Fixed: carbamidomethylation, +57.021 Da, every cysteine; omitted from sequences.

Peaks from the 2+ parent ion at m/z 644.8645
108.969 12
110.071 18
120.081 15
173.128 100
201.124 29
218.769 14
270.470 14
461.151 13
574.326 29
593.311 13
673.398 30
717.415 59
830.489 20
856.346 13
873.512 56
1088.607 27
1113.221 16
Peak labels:
574.33 → y5
673.40 → y6 +V
873.51 → y8 +SL
1088.61 → y10 +SQ
201.12 → b2 +SL
173.13 → a2
Peptide matches:
- SLSQSLVTQGIR (90%)
Formula: C54H97N17O19 | Monoisotopic mass: 1287.7147 Da | Error: -0.2 ppm | Intensity explained: 57% | Backbone bonds with an ion: 4 of 11 | Measured neutral mass: 1287.714 Da

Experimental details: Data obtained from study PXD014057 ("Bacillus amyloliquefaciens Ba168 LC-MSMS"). Biological source: Bacillus amyloliquefaciens. The sample: strain: Ba168 (CGMCC 6462); material: culture supernatant proteins; medium: inorganic nitrogen medium (glucose, ammonium sulfate); time: 72 h; extract: ammonium sulfate precipitate, tryptic digest. Proteins were digested with trypsin. Acquisition was done on Q Exactive.